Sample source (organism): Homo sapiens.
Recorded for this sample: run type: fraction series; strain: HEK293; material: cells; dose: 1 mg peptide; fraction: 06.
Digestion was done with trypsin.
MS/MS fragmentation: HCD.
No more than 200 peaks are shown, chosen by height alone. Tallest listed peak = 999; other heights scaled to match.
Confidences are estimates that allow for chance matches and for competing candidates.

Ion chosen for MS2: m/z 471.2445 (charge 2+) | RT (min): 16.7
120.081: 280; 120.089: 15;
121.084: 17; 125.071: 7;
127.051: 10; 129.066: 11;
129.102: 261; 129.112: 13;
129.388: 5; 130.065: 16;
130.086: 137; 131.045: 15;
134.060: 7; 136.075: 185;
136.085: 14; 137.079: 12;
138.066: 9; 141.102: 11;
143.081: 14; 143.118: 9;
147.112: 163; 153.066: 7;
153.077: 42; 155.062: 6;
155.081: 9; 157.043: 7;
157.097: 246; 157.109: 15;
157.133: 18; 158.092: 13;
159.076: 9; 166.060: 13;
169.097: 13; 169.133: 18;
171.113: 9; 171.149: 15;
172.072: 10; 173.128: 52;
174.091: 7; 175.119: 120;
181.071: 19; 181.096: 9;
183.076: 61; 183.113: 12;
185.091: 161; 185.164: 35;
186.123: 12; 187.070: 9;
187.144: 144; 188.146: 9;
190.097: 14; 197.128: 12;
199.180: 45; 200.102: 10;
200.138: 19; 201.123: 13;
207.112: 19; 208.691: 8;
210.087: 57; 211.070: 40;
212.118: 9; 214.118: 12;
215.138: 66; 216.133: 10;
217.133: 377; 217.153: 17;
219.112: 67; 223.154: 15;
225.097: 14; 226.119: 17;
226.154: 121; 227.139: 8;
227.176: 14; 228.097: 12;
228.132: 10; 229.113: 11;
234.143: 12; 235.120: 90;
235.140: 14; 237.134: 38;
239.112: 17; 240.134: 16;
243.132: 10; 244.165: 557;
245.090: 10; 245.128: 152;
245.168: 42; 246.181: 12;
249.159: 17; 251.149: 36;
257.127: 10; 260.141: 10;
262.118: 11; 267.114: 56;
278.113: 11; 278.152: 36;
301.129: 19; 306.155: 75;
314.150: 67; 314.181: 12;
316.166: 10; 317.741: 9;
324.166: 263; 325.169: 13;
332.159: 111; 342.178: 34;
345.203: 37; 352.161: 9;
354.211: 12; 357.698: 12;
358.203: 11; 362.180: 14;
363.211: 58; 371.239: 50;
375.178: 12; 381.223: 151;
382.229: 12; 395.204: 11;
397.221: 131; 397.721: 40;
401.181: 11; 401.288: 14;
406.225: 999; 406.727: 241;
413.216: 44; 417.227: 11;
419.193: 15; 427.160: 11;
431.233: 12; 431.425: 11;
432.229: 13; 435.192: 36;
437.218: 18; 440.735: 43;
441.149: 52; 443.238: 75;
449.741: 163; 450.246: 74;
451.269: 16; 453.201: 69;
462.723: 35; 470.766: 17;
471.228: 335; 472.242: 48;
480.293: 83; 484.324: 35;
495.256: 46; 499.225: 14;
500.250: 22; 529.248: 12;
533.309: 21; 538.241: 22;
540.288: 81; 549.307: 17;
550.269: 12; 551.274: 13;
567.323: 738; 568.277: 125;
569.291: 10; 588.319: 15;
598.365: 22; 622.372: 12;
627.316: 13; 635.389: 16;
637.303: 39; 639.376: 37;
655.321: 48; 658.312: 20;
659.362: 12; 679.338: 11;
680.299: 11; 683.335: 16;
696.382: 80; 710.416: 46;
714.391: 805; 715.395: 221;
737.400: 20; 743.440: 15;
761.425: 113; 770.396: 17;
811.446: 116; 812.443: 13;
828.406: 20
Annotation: immonium F at 120.081; immonium F isotope at 121.084; y(1)-H2O at 129.102; y(1)-NH3 at 130.086; b(1) at 131.045; y(1) at 147.112; a(2) at 200.102; b(2)-H2O at 210.087; internal-PF-CO at 217.133; y(2)-H2O at 226.154; y(2)-NH3 at 227.139; b(2) at 228.097; internal-HP at 235.120; internal-VH at 237.134; y(2) at 244.165; internal-PF at 245.128; y(2) isotope at 245.168; internal-SVH-H2O at 306.155; internal-PFS-H2O at 314.150; internal-SVH at 324.166; internal-SVH isotope at 325.169; internal-PFS at 332.159; y(6)^2 at 357.698; y(3)-H2O at 363.211; y(3) at 381.223; y(3) isotope at 382.229; y(7)-H2O^2 at 397.221; y(7)-H2O^2 isotope at 397.721; y(7)^2 at 406.225; y(7)^2 isotope at 406.727; y(4) at 480.293; y(5)-H2O at 549.307; y(5) at 567.323; y(6)-H2O at 696.382; y(6) at 714.391; y(6) isotope at 715.395; y(7) at 811.446; y(7) isotope at 812.443
Proposed peptides:
1. [Carbamyl]-SPFSVHPK, probability 99%
Formula: C43H64N12O12 | Calculated monoisotopic mass: 940.4767 Da | Species: Homo sapiens | Residues whose order the peaks leave open: none